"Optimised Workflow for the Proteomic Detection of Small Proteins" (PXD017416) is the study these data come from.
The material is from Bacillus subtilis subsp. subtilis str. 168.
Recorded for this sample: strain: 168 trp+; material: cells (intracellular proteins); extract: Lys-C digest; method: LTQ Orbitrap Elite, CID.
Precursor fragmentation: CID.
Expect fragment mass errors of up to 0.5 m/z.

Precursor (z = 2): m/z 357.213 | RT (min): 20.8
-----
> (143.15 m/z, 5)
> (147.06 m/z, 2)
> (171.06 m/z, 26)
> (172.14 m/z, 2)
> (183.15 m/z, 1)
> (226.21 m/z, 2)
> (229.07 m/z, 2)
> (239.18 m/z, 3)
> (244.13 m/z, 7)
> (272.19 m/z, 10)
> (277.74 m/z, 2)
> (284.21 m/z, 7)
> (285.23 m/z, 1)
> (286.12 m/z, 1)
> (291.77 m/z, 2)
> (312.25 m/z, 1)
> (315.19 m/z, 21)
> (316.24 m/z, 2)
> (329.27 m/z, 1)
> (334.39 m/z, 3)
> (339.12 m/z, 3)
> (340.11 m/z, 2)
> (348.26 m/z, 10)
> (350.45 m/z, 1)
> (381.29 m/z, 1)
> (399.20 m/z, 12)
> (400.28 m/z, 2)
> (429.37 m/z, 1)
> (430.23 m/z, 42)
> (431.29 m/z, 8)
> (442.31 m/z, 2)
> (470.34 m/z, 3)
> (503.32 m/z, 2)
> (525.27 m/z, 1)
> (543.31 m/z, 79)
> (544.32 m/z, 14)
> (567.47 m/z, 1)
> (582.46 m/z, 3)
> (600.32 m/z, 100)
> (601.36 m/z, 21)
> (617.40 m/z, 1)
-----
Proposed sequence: LGIDAPK
Confidence in the match: 99%
PTMs: none | Elemental formula: C32H56N8O10 | Matched intensity: 90% | Cleavages seen: 5 of 6 | Protein match: Translational regulator CsrA (csrA, P33911) | Organism: Bacillus subtilis | Observed mass: 712.411 Da
Annotated peaks:
ion	m/z
a2	143.15
b2	171.06
y2	244.13
y5++	272.19
b3	284.21
y3	315.19
precursor-H2O++	348.26
b4	399.20
b4 iso1	400.28
y4	430.23
y4 iso1	431.29
b5	470.34
y5	543.31
y5 iso1	544.32
y6-H2O	582.46
y6	600.32
y6 iso1	601.36